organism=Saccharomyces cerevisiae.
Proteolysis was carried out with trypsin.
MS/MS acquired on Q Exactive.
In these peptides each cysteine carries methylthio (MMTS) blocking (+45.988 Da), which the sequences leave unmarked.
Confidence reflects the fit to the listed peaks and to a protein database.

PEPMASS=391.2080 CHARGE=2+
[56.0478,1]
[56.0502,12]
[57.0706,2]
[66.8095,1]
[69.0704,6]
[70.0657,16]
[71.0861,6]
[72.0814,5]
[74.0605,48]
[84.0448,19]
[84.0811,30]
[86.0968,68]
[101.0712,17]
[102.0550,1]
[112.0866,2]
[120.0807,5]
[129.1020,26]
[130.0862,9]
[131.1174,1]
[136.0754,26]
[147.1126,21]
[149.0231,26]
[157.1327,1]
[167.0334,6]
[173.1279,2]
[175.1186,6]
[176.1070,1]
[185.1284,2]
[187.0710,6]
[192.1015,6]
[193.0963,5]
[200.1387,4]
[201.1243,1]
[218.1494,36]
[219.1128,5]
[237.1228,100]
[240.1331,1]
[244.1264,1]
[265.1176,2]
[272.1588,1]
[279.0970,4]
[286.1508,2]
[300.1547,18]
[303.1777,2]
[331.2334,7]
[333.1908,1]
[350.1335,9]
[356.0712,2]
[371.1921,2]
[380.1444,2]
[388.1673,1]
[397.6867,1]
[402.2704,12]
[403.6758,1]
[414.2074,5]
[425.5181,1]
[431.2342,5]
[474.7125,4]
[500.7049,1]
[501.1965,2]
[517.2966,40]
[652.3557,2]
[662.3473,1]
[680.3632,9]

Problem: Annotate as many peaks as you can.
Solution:
y1 +K 147.1126
y2 +A 218.1494
y3 +I 331.2334
y4 +A 402.2704
y5 +D 517.2966
y6 +Y 680.3632
b2 +TY 265.1176
b3 +D 380.1444
y1-18 129.1020
y1-17 130.0862
y2-18 200.1387
y2-17 201.1243
y6-18 662.3473
a1 74.0605
a2 237.1228
int AI-28 157.1327
int AI 185.1284
int DA 187.0710
int YD 279.0970
int DAI 300.1547
int YDA 350.1335
int DAIA 371.1921
imm. K-17 84.0811
imm. L/I 86.0968
imm. Y 136.0754

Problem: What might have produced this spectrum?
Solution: TYDAIAK
Assignment confidence: very strong, 99%

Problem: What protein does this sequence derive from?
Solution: Glycerol-1-phosphate phosphohydrolase 1 (GPP1, P41277), residues 58 to 64.

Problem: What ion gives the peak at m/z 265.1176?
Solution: Ion b2 is the peak at m/z 265.1176: the first 2 residues (TY), charge 1+.

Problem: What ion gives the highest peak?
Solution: m/z 237.1228 represents a2, namely the first 2 residues (TY), charge 1+, minus CO.